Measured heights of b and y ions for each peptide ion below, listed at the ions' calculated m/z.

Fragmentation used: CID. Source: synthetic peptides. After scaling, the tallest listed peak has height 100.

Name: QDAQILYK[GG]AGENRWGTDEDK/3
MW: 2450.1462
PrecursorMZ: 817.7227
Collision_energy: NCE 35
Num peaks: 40
244.093 2 b2
262.140 8 y2
315.130 8 b3
391.182 14 y3
425.682 7 y7^2+
443.188 3 b4
503.733 3 y8^2+
506.209 3 y4
537.783 8 b8^2+
556.273 3 b5
560.755 23 y9^2+
601.812 1 b10^2+
607.257 3 y5
625.276 8 y10^2+
653.787 37 y11^2+
664.278 7 y6
666.333 2 b11^2+
669.357 4 b6
689.305 31 y12^2+
801.405 12 b13^2+
810.374 16 y13^2+
832.420 3 b7
850.358 6 y7
891.906 83 y14^2+
894.445 2 b14^2+
922.956 1 b15^2+
948.448 100 y15^2+
973.479 2 b16^2+
1004.990 43 y16^2+
1030.993 6 b17^2+
1069.019 23 y17^2+
1074.558 2 b8
1095.514 6 b18^2+
1104.538 54 y18^2+
1120.502 4 y9
1145.595 8 b9
1153.028 17 b19^2+
1162.051 8 y19^2+
1306.566 2 y11
1377.603 1 y12

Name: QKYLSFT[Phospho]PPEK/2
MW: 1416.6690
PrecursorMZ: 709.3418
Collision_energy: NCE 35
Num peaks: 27
257.161 4 b2
276.155 2 y2
373.208 4 y3
384.208 2 b6^2+
399.675 2 y6^2+
420.224 7 b3
443.191 2 y7^2+
470.261 100 y4
474.715 2 b7^2+
499.733 5 y8^2+
523.241 7 b8^2+
533.308 7 b4
571.768 2 b9^2+
581.265 39 y9^2+
620.340 9 b5
636.289 8 b10^2+
645.312 30 y10^2+
651.275 67 y5
767.409 3 b6
798.343 15 y6
885.375 40 y7
948.423 6 b7
998.459 10 y8
1045.475 2 b8
1161.523 21 y9
1271.571 1 b10
1289.618 3 y10

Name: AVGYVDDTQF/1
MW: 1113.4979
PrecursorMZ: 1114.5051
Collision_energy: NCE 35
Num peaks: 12
391.198 6 b4
395.193 2 y3
490.266 12 b5
510.219 2 y4
605.293 19 b6
625.246 9 y5
720.320 25 b7
724.315 11 y6
821.368 44 b8
887.378 12 y7
944.400 33 y8
949.426 100 b9

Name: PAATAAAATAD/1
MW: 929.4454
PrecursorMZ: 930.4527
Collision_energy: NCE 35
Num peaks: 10
341.182 7 b4
412.219 7 b5
483.256 24 b6
554.293 46 b7
590.278 5 y7
625.330 100 b8
691.326 5 y8
726.378 93 b9
762.363 5 y9
797.415 63 b10

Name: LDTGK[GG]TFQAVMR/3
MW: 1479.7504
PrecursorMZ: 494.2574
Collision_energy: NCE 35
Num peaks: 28
175.119 4 y1
203.118 2 y3^2+
229.118 15 b2
302.665 10 y5^2+
306.159 13 y2
315.166 1 b5^2+
330.166 5 b3
365.690 3 b6^2+
376.200 11 y6^2+
387.187 2 b4
405.228 26 y3
426.723 15 y7^2+
439.224 22 b7^2+
476.265 86 y4
503.254 4 b8^2+
538.772 12 b9^2+
547.792 3 y8^2+
576.303 16 y9^2+
588.306 5 b10^2+
604.324 44 y5
626.827 100 y10^2+
629.325 12 b5
653.827 3 b11^2+
684.340 13 y11^2+
730.373 5 b6
751.392 3 y6
852.440 2 y7
877.441 4 b7

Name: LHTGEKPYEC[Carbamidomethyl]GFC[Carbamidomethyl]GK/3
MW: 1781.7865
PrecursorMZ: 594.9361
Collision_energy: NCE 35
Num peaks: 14
251.150 29 b2
352.198 3 b3
364.165 2 y3
510.699 1 y8^2+
559.226 8 y9^2+
568.255 5 y5
623.273 5 y10^2+
687.794 1 y11^2+
716.305 32 y12^2+
728.285 5 y6
766.829 100 y13^2+
818.848 3 b14^2+
857.328 2 y7
1117.444 5 y9

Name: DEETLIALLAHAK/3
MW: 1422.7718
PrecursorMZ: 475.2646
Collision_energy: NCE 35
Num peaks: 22
147.113 1 y1
218.150 3 y2
245.077 21 b2
326.711 3 y6^2+
355.209 3 y3
362.229 8 y7^2+
374.119 6 b3
418.771 9 y8^2+
426.246 10 y4
525.837 40 y10^2+
539.330 9 y5
588.251 2 b5
590.358 100 y11^2+
603.822 2 b11^2+
639.340 2 b12^2+
652.414 3 y6
654.880 6 y12^2+
701.335 2 b6
723.451 6 y7
772.372 2 b7
836.535 1 y8
885.456 2 b8

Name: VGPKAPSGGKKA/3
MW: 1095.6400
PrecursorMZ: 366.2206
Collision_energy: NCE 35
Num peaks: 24
157.097 13 b2
202.137 1 y4^2+
218.150 5 y2
227.145 1 b5^2+
230.648 6 y5^2+
275.671 6 b6^2+
319.187 3 b7^2+
322.690 8 y7^2+
346.245 5 y3
347.698 4 b8^2+
358.208 5 y8^2+
382.245 2 b4
403.266 4 y4
422.256 6 y9^2+
440.256 1 b10^2+
453.282 12 b5
460.288 18 y5
470.782 100 y10^2+
499.293 66 y11^2+
504.303 8 b11^2+
547.320 8 y6
637.367 2 b7
644.373 6 y7
715.410 5 y8

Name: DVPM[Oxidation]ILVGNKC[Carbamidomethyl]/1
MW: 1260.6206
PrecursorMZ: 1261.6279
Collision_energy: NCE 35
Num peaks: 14
421.186 2 y3
478.208 13 y4
572.275 5 b5
577.276 16 y5
685.359 15 b6
690.360 21 y6
784.427 20 b7
803.444 9 y7
841.449 7 b8
950.480 3 y8
955.492 10 b9
1047.533 100 y9
1083.587 20 b10
1146.601 48 y10

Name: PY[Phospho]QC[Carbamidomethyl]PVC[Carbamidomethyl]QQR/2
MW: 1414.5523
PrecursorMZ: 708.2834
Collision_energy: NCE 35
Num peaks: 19
303.178 5 y2
341.090 22 b2
394.198 1 y6^2+
431.236 9 y3
469.148 27 b3
538.242 6 y8^2+
591.267 34 y4
629.179 42 b4
659.757 11 y9^2+
690.335 22 y5
726.232 1 b5
787.388 100 y6
825.300 16 b6
947.419 43 y7
985.331 5 b7
1075.477 32 y8
1113.389 3 b8
1241.448 5 b9
1318.507 4 y9

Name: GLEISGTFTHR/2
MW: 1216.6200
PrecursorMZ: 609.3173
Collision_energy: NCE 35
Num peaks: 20
175.119 1 y1
300.155 19 b3
312.178 6 y2
359.685 2 y6^2+
403.201 5 y7^2+
413.239 15 b4
459.743 20 y8^2+
500.271 7 b5
524.265 24 y9^2+
557.293 1 b6
560.294 14 y4
580.807 2 y10^2+
658.341 1 b7
661.342 11 y5
718.363 55 y6
805.395 100 y7
906.457 1 b9
918.479 23 y8
1043.516 5 b10
1047.522 7 y9

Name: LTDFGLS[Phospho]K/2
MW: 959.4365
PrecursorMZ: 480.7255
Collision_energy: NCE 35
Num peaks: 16
147.113 10 y1
215.139 62 b2
242.612 3 y4^2+
314.111 9 y2
316.146 4 y5^2+
330.166 18 b3
373.660 5 y6^2+
424.184 19 y7^2+
427.195 11 y3
484.217 4 y4
534.256 7 b5
631.285 25 y5
647.340 10 b6
746.312 100 y6
814.338 5 b7
847.360 20 y7